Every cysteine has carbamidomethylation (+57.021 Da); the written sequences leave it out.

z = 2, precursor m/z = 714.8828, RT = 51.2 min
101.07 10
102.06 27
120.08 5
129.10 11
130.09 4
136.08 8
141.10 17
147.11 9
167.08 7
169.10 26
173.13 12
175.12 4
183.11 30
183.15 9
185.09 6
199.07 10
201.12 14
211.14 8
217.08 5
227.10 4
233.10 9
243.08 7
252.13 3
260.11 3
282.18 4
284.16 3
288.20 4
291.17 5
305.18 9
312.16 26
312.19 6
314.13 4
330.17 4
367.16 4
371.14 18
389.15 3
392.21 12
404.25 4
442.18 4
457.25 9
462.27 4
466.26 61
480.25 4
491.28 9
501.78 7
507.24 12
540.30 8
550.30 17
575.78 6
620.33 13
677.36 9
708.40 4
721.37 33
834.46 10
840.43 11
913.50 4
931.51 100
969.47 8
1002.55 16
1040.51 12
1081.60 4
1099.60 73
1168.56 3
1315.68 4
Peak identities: 147.11: y1 +K, 291.17: y3 +SG, 392.21: y4 +T, 507.24: y5 +D, 620.33: y6 +L, 721.37: y7 +T, 834.46: y8 +L, 931.51: y9 +P, 466.26: y9(2+), 1002.55: y10 +A, 501.78: y10(2+), 1099.60: y11 +P, 550.30: y11(2+), 1315.68: y13 +SE, 201.12: b2 +LS, 330.17: b3 +E, 708.40: b7, 129.10: y1-H2O, 130.09: y1-NH3, 913.50: y9-H2O, 457.25: y9-H2O(2+), 1081.60: y11-H2O, 183.11: b2-H2O, 312.16: b3-H2O, 480.25: b5-H2O, 173.13: a2, 141.10: int. PA-CO, 169.10: int. PA, 183.15: int. PL-CO, 199.07: int. SE-H2O, 211.14: int. PL, 217.08: int. SE, 227.10: int. EP, 282.18: int. APL, 312.19: int. PLT, 314.13: int. SEP, 540.30: int. PLTLD, 102.06: imm E
Top candidate: LSEPAPLTLDTSGK, very high, 99%
PTMs: none
Calculated monoisotopic mass: 1427.7508 Da
Error: +0.2 ppm
Intensity explained: 78%
Precursor neutral mass: 1427.751 Da
Order not shown by the fragments: S12-G13

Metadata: The sample analysed here came from Homo sapiens. Experimental condition: material: kidney tissue; method: LC-MS/MS, Q Exactive HF. Fragmentation | HCD.